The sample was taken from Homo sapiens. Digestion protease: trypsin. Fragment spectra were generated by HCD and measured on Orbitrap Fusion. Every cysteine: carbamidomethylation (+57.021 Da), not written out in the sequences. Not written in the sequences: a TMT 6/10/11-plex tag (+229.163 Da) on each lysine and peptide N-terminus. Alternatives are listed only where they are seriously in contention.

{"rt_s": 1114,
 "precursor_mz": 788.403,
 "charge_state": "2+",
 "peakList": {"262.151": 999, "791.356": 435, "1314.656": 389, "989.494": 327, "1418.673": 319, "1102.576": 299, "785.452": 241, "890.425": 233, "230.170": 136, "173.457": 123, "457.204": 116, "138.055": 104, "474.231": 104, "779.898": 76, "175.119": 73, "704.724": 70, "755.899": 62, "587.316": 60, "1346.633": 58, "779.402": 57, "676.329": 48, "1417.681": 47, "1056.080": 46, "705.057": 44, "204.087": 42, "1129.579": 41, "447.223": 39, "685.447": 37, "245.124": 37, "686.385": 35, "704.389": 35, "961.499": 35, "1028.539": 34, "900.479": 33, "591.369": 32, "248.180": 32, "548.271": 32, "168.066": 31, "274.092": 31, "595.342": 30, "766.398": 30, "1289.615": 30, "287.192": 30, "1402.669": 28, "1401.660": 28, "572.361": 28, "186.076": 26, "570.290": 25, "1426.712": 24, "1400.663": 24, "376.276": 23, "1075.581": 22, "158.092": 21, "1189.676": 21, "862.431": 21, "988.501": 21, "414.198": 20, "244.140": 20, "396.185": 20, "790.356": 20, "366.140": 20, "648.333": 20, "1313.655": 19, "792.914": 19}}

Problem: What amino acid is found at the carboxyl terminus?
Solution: R (arginine).

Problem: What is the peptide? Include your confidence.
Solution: {"GCTQDVVLPDSR": "secure"}

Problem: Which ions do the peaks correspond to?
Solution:
- 175.119: y1 +R
- 262.151: y2 +S
- 474.231: y4 +PD
- 587.316: y5 +L
- 686.385: y6 +V
- 785.452: y7 +V
- 900.479: y8 +D
- 1028.539: y9 +Q
- 1129.579: y10 +T
- 1289.615: y11 +C
- 287.192: b1 +G
- 447.223: b2 +C
- 548.271: b3 +T
- 676.329: b4 +Q
- 791.356: b5 +D
- 890.425: b6 +V
- 989.494: b7 +V
- 1102.576: b8 +L
- 1314.656: b10 +PD
- 158.092: y1-NH3
- 244.140: y2-H2O
- 245.124: y2-NH3
- 457.204: y4-NH3
- 570.290: y5-NH3
- 648.333: a4
- 862.431: a6
- 961.499: a7
- 779.402: precursor-H2O++
- 779.898: precursor-NH3++
- 230.170: tag ion

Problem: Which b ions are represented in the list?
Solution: b1, b2, b3, b4, b5, b6, b7, b8 and b10.